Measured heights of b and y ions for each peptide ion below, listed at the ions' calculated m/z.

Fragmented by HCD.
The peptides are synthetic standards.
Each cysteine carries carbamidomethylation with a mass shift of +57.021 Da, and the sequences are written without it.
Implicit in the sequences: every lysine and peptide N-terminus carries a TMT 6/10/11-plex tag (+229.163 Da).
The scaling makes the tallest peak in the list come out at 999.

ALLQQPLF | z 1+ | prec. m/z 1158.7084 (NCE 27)
BEGIN PEAKS
279.17:10 = y2
301.21:50 = b1
376.22:50 = y3
414.29:120 = b2
504.28:30 = y4
527.38:210 = b3
655.43:350 = b4
783.49:999 = b5
858.51:10 = y7
880.55:20 = b6
993.63:150 = b7
END PEAKS

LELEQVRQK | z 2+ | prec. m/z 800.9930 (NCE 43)
BEGIN PEAKS
343.25:619 = b1
376.28:500 = y1
472.30:999 = b2
504.33:410 = y2
549.33:90 = b7++
565.35:130 = y7++
585.38:370 = b3
660.44:90 = y3
714.42:579 = b4
759.50:70 = y4
842.48:519 = b5
887.56:190 = y5
941.55:170 = b6
1016.60:110 = y6
1097.65:40 = b7
1129.69:160 = y7
1258.73:110 = y8
END PEAKS

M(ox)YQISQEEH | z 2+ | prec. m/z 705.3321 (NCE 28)
BEGIN PEAKS
156.08:999 = y1
285.12:220 = y2
377.21:50 = b1
414.16:130 = y3
540.27:30 = b2
542.22:50 = y4
629.25:180 = y5
668.33:170 = b3
742.34:30 = y6
781.41:330 = b4
868.44:160 = b5
996.50:160 = b6
1125.54:390 = b7
1254.59:729 = b8
END PEAKS

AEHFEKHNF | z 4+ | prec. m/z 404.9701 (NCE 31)
BEGIN PEAKS
166.09:130 = y1
280.13:40 = y2
284.16:370 = b3++
301.21:230 = b1
357.69:140 = b4++
387.73:10 = y4++
400.90:509 = b6+++
417.19:30 = y3
422.21:380 = b5++
430.25:999 = b2
446.58:260 = b7+++
452.25:80 = y5++
484.60:120 = b8+++
525.78:90 = y6++
567.31:739 = b3
594.31:20 = y7++
600.84:789 = b6++
669.37:10 = b7++
714.38:70 = b4
774.45:10 = y4
843.42:100 = b5
903.49:20 = y5
END PEAKS

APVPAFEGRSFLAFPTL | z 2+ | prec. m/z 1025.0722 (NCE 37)
BEGIN PEAKS
233.15:100 = y2
301.21:999 = b1
330.20:280 = y3
398.26:210 = b2
477.27:60 = y4
497.33:420 = b3
577.83:30 = b9++
621.35:20 = b10++
665.42:70 = b5
694.88:30 = b11++
751.42:100 = b12++
786.94:160 = b13++
812.49:50 = b6
860.47:150 = b14++
895.49:10 = y8
909.00:10 = b15++
941.53:50 = b7
959.52:20 = b16++
998.55:20 = b8
1108.61:120 = y10
1154.65:10 = b9
1237.66:20 = y11
1384.73:30 = y12
1455.76:20 = y13
1552.82:230 = y14
1572.87:20 = b13
1651.88:20 = y15
1719.94:10 = b14
1748.94:190 = y16
END PEAKS

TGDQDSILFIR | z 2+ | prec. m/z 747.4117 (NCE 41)
BEGIN PEAKS
175.12:999 = y1
288.20:330 = y2
331.22:170 = b1
388.24:90 = b2
435.27:140 = y3
503.27:739 = b3
548.36:130 = y4
631.32:140 = b4
661.44:80 = y5
746.35:749 = b5
748.47:969 = y6
833.38:899 = b6
863.50:90 = y7
946.47:470 = b7
991.56:440 = y8
1059.55:260 = b8
1106.58:40 = y9
1163.61:140 = y10
1206.62:50 = b9
END PEAKS

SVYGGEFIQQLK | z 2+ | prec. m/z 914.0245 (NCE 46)
BEGIN PEAKS
317.20:999 = b1
376.28:360 = y1
416.27:490 = b2
489.36:150 = y2
579.33:240 = b3
617.42:60 = y3
636.36:190 = b4
693.38:270 = b5
745.48:30 = y4
822.42:599 = b6
969.49:240 = b7
1082.57:60 = b8
1210.63:20 = b9
END PEAKS

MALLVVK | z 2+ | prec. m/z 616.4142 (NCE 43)
BEGIN PEAKS
361.21:719 = b1
376.28:779 = y1
432.25:999 = b2
475.34:639 = y2
545.33:989 = b3
574.41:430 = y3
658.42:909 = b4
687.50:270 = y4
757.48:460 = b5
800.58:130 = y5
856.55:120 = b6
871.62:140 = y6
END PEAKS

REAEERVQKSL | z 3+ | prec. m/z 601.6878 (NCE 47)
BEGIN PEAKS
132.10:250 = y1
193.64:155 = b1++
219.13:226 = y2
258.16:143 = b2++
358.20:285 = b4++
386.27:987 = b1
422.72:404 = b5++
500.77:297 = b6++
515.31:333 = b2
544.83:987 = y7++
576.39:868 = y3
586.35:380 = b3
614.34:166 = b8++
644.87:476 = y9++
704.45:916 = y4
709.40:250 = y10++
715.39:999 = b4
803.52:714 = y5
844.44:559 = b5
1227.66:309 = b8
END PEAKS

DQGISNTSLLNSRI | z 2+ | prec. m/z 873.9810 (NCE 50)
BEGIN PEAKS
132.10:20 = y1
288.20:60 = y2
345.20:999 = b1
375.24:50 = y3
473.26:350 = b2
489.28:70 = y4
530.28:589 = b3
602.36:30 = y5
643.36:220 = b4
730.39:100 = b5
802.48:10 = y7
844.44:90 = b6
945.48:20 = b7
1032.52:20 = b8
END PEAKS

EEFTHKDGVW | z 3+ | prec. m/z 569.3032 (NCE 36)
BEGIN PEAKS
205.10:174 = y1
304.17:14 = y2
359.21:145 = b1
437.22:232 = b5++
485.77:72 = y6++
488.26:637 = b2
609.83:14 = y8++
615.85:130 = b6++
635.32:709 = b3
673.36:376 = b7++
674.35:72 = y9++
701.87:608 = b8++
736.37:999 = b4
751.41:130 = b9++
833.47:304 = y5
873.43:87 = b5
970.53:101 = y6
1071.58:14 = y7
1218.65:14 = y8
END PEAKS